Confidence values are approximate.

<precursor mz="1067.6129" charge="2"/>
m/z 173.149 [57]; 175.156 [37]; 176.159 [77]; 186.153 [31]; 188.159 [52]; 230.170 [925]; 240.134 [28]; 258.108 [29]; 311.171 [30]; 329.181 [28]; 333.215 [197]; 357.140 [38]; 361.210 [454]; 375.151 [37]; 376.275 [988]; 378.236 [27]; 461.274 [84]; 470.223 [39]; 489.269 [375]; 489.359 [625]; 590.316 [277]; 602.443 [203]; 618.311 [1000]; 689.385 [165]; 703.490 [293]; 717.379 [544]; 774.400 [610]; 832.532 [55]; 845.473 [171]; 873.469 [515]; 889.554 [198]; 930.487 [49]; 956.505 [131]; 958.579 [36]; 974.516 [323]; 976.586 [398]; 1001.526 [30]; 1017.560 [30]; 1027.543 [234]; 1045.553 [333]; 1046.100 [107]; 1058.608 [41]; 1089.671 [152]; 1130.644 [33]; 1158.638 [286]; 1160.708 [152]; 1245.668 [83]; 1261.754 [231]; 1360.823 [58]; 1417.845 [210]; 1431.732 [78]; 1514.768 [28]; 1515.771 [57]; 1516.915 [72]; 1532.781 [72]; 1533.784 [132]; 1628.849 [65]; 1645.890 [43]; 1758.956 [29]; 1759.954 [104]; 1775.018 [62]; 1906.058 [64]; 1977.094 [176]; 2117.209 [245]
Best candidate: (+229.16)-MQEVGVTAISGETIIK(+229.16)
How sure: almost certain, 99%
Precursor error: -0.4 ppm
Explained intensity: 89%
Precursor neutral mass: 2133.211 Da
Order taken from the database: none
Assignments:
m/z 230.170: tag ion
m/z 258.108: QE internal
m/z 329.181: GVTA internal
m/z 333.215: a1
m/z 361.210: b1
m/z 375.151: SGET internal
m/z 376.275: y1
m/z 461.274: a2
m/z 489.269: b2
m/z 489.359: y2
m/z 590.316: a3
m/z 602.443: y3
m/z 618.311: b3
m/z 689.385: a4
m/z 703.490: y4
m/z 717.379: b4
m/z 774.400: b5
m/z 832.532: y5
m/z 845.473: a6
m/z 873.469: b6
m/z 889.554: y6
m/z 956.505: b7-H2O
m/z 958.579: y7-H2O
m/z 974.516: b7
m/z 976.586: y7
m/z 1017.560: a8
m/z 1027.543: b8-H2O
m/z 1045.553: b8
m/z 1058.608: p-H2O++
m/z 1089.671: y8
m/z 1130.644: a9
m/z 1158.638: b9
m/z 1160.708: y9
m/z 1245.668: b10
m/z 1261.754: y10
m/z 1360.823: y11
m/z 1417.845: y12
m/z 1431.732: b12
m/z 1514.768: b13-H2O
m/z 1516.915: y13
m/z 1532.781: b13
m/z 1533.784: b13 M+1
m/z 1628.849: b14-NH3
m/z 1758.956: b15

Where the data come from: Sample: Staphylococcus aureus. Sample conditions: tmt mix: ticagrelor doses and temperatures (2D thermal proteome profiling). Digestion enzyme: trypsin. Data acquired on Q Exactive.